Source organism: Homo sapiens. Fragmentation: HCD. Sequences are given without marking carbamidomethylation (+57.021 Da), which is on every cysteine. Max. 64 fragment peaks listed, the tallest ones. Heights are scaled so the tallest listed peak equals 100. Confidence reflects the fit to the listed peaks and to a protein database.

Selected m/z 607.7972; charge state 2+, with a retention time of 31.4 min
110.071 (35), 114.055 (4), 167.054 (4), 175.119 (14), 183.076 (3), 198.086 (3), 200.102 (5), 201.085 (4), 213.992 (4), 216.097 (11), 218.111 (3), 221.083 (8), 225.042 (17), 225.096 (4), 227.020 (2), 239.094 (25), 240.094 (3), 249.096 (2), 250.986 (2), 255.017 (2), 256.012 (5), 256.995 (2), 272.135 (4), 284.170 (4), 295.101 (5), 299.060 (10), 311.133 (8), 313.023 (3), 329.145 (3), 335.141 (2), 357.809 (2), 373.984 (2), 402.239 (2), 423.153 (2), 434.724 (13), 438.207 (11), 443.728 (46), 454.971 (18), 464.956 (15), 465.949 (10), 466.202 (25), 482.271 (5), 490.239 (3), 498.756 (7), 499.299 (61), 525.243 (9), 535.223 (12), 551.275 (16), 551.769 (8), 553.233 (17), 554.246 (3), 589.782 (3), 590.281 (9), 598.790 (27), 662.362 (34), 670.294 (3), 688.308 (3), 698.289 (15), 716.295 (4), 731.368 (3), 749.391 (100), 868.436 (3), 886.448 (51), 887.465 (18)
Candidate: (+42.01)-ASQHSYPLNR
ID confidence: 0.99
Modifications: acetylation on the N-terminus; Formula: C52H79N17O17; Calculated mass: 1213.5840 Da; Mass error: -3.4 ppm; Explained intensity: 71%; Order not fixed by the main ion series: L8-N9
Annotation:
ion	m/z
imm(H)	110.071
b1	114.055
y1	175.119
b2-H2O	183.076
internal SQ-H2O	198.086
b2	201.085
internal SQ	216.097
internal HS	225.096
y2-NH3	272.135
b3-H2O	311.133
b3	329.145
y3	402.239
y7-H2O++	434.724
a4	438.207
y7++	443.728
b4	466.202
y4-NH3	482.271
y8-H2O++	498.756
y4	499.299
b5-H2O	535.223
y9++	551.275
b5	553.233
precursor-H2O++	598.790
y5	662.362
b6-H2O	698.289
b6	716.295
y6	749.391
y7-H2O	868.436
y7	886.448